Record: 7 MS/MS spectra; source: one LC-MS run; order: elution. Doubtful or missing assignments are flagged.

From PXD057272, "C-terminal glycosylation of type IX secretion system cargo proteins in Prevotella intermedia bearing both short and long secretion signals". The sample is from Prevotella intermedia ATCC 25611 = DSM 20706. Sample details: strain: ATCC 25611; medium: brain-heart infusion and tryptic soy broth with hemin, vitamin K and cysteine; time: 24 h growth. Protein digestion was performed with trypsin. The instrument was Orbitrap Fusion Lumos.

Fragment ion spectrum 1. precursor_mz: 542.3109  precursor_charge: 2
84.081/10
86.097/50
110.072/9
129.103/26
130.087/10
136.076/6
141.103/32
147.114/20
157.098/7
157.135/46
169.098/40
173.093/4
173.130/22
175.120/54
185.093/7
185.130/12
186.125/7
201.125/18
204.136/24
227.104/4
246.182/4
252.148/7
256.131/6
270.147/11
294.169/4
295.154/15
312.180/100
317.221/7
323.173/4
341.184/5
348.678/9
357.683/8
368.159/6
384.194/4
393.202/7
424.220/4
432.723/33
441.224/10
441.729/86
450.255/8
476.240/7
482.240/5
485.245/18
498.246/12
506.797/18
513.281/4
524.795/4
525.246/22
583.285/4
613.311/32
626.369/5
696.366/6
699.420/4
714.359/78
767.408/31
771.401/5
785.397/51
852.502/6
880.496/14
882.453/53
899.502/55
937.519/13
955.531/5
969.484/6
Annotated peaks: 899.502 = y8, 86.097 = Imm-L/I, 157.135 = a2, 767.408 = b7, 129.103 = y1-18, 204.136 = y2, 147.114 = y1, 506.797 = y9^2, 880.496 = b8, 937.519 = b9, 185.130 = b2, 130.087 = y1-17, 84.081 = Imm-K-17, 450.255 = y8^2, 186.125 = y2-18, 317.221 = y3, 852.502 = a8, 699.420 = y6
Top candidate: ALGE(me)RPEIGK [80%]; ALGERPE(me)IGK [5%]; another sequence or form [15%]
Localization is not certain.
Neutral mass: 1082.607 Da

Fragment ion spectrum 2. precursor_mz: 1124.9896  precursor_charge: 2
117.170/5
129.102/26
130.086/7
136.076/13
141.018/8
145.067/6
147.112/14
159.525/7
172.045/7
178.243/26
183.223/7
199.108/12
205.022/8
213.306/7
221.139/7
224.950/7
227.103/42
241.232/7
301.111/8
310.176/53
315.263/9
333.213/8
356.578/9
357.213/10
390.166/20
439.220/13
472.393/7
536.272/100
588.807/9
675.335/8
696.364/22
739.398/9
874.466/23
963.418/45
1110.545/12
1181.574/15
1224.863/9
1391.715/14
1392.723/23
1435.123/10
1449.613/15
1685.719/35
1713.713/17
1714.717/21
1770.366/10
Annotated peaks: 536.272 = y4, 310.176 = y2, 963.418 = b8, 1685.719 = a15, 129.102 = y1-18, 1714.717 = b15+i, 390.166 = internal-YPE, 1713.713 = b15, 1449.613 = b13, 147.112 = y1, 136.076 = Imm-Y, 439.220 = y3, 130.086 = y1-17
Top candidate: IEDGRYNN(deam)GNNSNTYPEYK [85%]; another sequence or form [15%]
Mods: deamidation on N8
Calculated monoisotopic mass: 2247.9669 Da
Neutral mass: 2247.965 Da

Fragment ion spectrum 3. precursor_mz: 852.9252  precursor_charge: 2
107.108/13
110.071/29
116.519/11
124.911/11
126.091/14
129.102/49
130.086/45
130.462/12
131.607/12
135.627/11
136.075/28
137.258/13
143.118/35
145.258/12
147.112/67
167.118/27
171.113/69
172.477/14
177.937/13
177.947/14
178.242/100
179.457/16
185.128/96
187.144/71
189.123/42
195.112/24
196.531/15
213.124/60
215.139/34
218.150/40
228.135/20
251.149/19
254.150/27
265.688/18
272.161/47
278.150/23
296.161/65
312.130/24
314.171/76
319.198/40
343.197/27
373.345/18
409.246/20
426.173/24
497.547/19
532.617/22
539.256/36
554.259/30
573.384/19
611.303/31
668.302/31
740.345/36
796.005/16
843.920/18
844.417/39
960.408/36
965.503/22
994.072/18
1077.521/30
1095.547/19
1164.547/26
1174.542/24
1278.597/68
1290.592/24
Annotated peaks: 185.128 = a2, 314.171 = b3, 187.144 = internal-IT-28, 1278.597 = y11, 147.112 = y1, 296.161 = b3-18, 213.124 = b2, 129.102 = y1-18, 130.086 = y1-17, 319.198 = y3, 218.150 = y2, 844.417 = precursor-17^2, 740.345 = y6, 215.139 = internal-IT, 611.303 = y5, 1077.521 = y9, 110.071 = Imm-H, 136.075 = Imm-Y, 1164.547 = y10, 195.112 = b2-18, 426.173 = internal-NSSH, 312.130 = internal-SSH, 965.503 = b9, 228.135 = internal-IN, 409.246 = b4-18, 251.149 = internal-HI, 843.920 = precursor-18^2
Top candidate: (ac)-GITINSSHIEYETAK [85%]; another sequence or form [15%]
Mods: acetylation on the N-terminus
Calculated monoisotopic mass: 1703.8366 Da
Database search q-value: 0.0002
Neutral mass: 1703.836 Da

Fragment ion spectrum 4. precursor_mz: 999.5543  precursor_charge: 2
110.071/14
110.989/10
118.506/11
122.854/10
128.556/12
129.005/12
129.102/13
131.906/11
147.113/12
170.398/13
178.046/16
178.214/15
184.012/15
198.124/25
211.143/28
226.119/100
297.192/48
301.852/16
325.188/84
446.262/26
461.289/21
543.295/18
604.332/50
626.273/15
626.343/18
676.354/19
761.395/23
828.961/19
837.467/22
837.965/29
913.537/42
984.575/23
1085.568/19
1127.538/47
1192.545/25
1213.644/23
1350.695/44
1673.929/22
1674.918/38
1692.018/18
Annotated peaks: 226.119 = b2, 325.188 = b3, 604.332 = y6, 297.192 = a3, 1350.695 = y13, 913.537 = y9, 1674.918 = y16+i, 837.965 = y16^2+i, 211.143 = internal-PL, 446.262 = y4, 198.124 = a2, 1213.644 = y12, 984.575 = y10, 837.467 = y16^2, 1673.929 = y16, 461.289 = internal-PLLH, 1085.568 = b10, 543.295 = b10^2, 110.071 = Imm-H, 129.102 = y1-18, 147.113 = y1
Top candidate: (+26)-QAVPLLHNDAPIVGTGLEK [90%]
Mods: an acetaldehyde adduct on the N-terminus
Calculated monoisotopic mass: 1997.0946 Da
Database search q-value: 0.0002
Neutral mass: 1997.094 Da

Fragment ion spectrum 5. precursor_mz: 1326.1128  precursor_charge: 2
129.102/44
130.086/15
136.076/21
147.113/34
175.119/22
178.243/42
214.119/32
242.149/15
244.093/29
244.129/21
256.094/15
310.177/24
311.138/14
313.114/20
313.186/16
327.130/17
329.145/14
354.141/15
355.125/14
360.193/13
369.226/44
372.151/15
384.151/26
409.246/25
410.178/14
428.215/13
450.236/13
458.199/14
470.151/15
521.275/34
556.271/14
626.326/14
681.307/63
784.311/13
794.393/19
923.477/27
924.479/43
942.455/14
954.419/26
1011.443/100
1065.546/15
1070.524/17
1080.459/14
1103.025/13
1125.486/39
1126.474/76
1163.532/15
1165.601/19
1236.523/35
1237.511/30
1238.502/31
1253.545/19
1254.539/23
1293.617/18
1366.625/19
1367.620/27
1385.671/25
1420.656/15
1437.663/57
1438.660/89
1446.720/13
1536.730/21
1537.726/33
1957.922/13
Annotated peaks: 1011.443 = y8, 1438.660 = y12+i, 681.307 = y5, 1437.663 = y12, 129.102 = y1-18, 1125.486 = y9, 1236.523 = y10-17, 521.275 = y4, 147.113 = y1, 1537.726 = y13+i, 214.119 = b3, 1367.620 = y11+i, 954.419 = y7, 1254.539 = y10+i, 1536.730 = y13, 794.393 = y6, 1366.625 = y11, 1253.545 = y10, 313.186 = b4, 130.086 = y1-17, 372.151 = internal-DQQ, 556.271 = b6, 428.215 = b5
Top candidate: GGVVDQQDDSLVALQNGC(cam)IC(cam)C(cam)TLK with an M+1 precursor [30%]; GGVVDQQDDSLVALQN(deam)GC(cam)IC(cam)C(cam)TLK [25%]; GGVVDQQ(deam)DDSLVALQNGC(cam)IC(cam)C(cam)TLK [15%]; another sequence or form [30%]
Neutral mass: 2650.211 Da (M+1 peak)

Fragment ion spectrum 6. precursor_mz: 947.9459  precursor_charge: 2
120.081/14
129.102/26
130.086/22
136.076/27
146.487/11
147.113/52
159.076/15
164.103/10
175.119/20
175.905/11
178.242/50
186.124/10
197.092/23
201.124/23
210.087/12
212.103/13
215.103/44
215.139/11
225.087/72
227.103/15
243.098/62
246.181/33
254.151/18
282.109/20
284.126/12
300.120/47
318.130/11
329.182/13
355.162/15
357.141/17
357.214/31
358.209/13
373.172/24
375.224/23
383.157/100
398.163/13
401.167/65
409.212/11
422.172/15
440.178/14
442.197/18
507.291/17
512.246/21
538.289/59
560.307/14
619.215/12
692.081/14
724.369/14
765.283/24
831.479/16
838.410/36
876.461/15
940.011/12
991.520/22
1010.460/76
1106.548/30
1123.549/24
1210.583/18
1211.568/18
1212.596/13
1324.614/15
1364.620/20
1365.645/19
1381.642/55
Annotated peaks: 383.157 = b4-18, 1010.460 = y8, 225.087 = b2-18, 401.167 = b4, 243.098 = b2, 538.289 = y4, 1381.642 = y12, 147.113 = y1, 300.120 = b3, 215.103 = a2, 838.410 = y6, 246.181 = y2, 357.214 = y3-18, 136.076 = Imm-Y, 129.102 = y1-18, 373.172 = a4, 1123.549 = y9, 375.224 = y3, 201.124 = internal-SI, 130.086 = y1-17, 1364.620 = y12-17, 282.109 = b3-18, 1210.583 = y10, 159.076 = internal-GT, 1324.614 = y11, 724.369 = y5, 329.182 = internal-GTLG, 215.139 = internal-TL
Top candidate: (ac)-AEGTLGNSIGDNWYEVK [85%]; another sequence or form [15%]
Mods: acetylation on the N-terminus
Calculated monoisotopic mass: 1893.8745 Da
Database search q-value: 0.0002
Neutral mass: 1893.877 Da

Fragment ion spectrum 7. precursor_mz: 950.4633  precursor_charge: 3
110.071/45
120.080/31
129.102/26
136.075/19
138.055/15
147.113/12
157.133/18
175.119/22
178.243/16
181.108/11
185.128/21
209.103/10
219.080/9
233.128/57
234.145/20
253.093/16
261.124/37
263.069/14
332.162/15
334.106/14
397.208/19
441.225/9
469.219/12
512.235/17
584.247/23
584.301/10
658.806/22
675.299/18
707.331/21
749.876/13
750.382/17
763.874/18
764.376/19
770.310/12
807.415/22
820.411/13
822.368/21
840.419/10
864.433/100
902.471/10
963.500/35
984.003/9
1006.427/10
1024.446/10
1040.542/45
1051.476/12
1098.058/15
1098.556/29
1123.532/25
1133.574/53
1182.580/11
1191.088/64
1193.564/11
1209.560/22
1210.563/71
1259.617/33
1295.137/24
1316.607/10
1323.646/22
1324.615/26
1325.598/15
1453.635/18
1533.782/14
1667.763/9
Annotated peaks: 864.433 = y9, 1210.563 = y12, 1191.088 = y22^2, 233.128 = a2, 1133.574 = y21^2, 1040.542 = y19^2, 110.071 = Imm-H, 261.124 = b2, 963.500 = y10, 1259.617 = y23^2, 120.080 = Imm-F, 1098.556 = y20^2+i, 1123.532 = y11, 1295.137 = y24^2, 584.247 = b5, 658.806 = b11^2, 175.119 = y1, 1323.646 = y13, 807.415 = y8, 707.331 = b12^2, 764.376 = b13^2+i, 136.075 = Imm-Y, 763.874 = b13^2, 750.382 = y7, 253.093 = internal-HD, 332.162 = b3, 1098.058 = y20^2, 1533.782 = y15, 820.411 = b14^2, 770.310 = b7, 469.219 = b4, 181.108 = internal-AH-28, 1182.580 = y22-17^2, 209.103 = internal-AH, 902.471 = y17^2, 1316.607 = b11, 441.225 = a4, 984.003 = y18^2
Top candidate: (+26)-SFAHDADLYRNPLLSC(cam)VGGGSVNFAR [75%]; another sequence or form [25%]
Neutral mass: 2848.368 Da